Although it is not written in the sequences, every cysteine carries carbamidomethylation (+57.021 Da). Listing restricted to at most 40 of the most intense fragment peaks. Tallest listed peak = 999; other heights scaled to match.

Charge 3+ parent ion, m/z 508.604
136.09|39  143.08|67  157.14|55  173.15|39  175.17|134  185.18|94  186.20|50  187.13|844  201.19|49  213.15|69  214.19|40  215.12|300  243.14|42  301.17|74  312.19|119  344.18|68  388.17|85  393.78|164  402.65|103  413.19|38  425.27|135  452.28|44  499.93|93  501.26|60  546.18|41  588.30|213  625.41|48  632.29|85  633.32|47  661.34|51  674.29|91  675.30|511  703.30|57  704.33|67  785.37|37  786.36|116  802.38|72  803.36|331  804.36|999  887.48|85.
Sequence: RGASSFPVPPPGAQGV
Chance of being right: 99%
Other contenders: n/a
Modifications: none | Molecular formula: C68H106N20O20 | Theoretical neutral mass: 1522.7892 Da | Backbone bonds with an ion: 4 of 15 | Organism: Homo sapiens | Specificity: one end was not made by the enzyme | Residues whose order the peaks leave open: R1-P7, P10-Q14, G15-V16
Ion assignments: 157.14 is y2-H2O | 175.17 is y2 | 344.18 is a4 | 413.19 is y5-H2O | 588.30 is b6-H2O | 625.41 is y7 | 675.30 is b14^2 | 703.30 is b7 | 785.37 is b8-NH3 | 802.38 is b8

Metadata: Taxonomy: Homo sapiens. The sample: treatment: Myc-Trap pull-down (bait ONECUT2-myc); extract: Myc-Trap immunoprecipitate, in-gel tryptic digest. Proteins were subjected to digestion with trypsin. Measured on Orbitrap Fusion Lumos. Fragment m/z values are accurate only to about 0.5.